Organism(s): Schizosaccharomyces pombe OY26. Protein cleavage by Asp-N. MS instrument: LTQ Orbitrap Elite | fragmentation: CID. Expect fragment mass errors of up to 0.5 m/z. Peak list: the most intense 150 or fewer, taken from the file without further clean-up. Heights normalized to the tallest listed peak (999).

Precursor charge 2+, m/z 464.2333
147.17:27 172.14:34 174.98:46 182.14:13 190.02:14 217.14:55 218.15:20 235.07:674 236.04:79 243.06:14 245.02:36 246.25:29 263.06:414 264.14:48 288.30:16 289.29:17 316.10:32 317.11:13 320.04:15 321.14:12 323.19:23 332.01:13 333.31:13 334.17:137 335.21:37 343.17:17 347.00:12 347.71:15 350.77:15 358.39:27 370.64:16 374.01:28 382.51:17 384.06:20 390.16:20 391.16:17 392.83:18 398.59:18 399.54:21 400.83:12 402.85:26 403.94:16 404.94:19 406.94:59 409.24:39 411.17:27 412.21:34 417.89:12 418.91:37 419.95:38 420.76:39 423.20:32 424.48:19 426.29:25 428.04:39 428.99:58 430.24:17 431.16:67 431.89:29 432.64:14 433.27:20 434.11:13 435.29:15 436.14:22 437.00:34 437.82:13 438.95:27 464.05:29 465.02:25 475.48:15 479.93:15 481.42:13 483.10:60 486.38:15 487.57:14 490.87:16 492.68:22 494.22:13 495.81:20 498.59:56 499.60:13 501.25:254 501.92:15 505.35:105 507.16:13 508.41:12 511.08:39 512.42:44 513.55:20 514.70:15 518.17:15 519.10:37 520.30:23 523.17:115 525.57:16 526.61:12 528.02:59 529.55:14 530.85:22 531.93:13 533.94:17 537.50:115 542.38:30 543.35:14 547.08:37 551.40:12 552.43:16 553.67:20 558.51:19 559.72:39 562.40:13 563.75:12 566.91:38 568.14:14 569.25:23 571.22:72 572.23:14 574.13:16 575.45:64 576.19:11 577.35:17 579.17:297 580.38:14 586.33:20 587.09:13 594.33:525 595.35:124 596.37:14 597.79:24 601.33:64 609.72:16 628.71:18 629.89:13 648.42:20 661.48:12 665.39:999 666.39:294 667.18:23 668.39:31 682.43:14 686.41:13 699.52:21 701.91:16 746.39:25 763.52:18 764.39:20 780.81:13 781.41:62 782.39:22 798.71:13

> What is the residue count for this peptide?
Its length is 8 residues.

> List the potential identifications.
DFAGQYVK
Assignment confidence: 99%

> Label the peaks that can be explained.
- y(6), 665.39
- a(2), 235.07
- y(5), 594.33
- b(2), 263.06
- y(6) isotope, 666.39
- b(5)-H2O, 501.25
- b(3), 334.17
- y(5) isotope, 595.35
- y(4), 537.50
- b(7), 781.41
- y(3), 409.24
- b(3)-H2O, 316.10
- y(2), 246.25
- y(1), 147.17
- b(7) isotope, 782.39
- b(7)-NH3, 764.39

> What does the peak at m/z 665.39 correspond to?
At m/z 665.39 the ion is y(6), which denotes the last 6 residues (AGQYVK), charge 1+.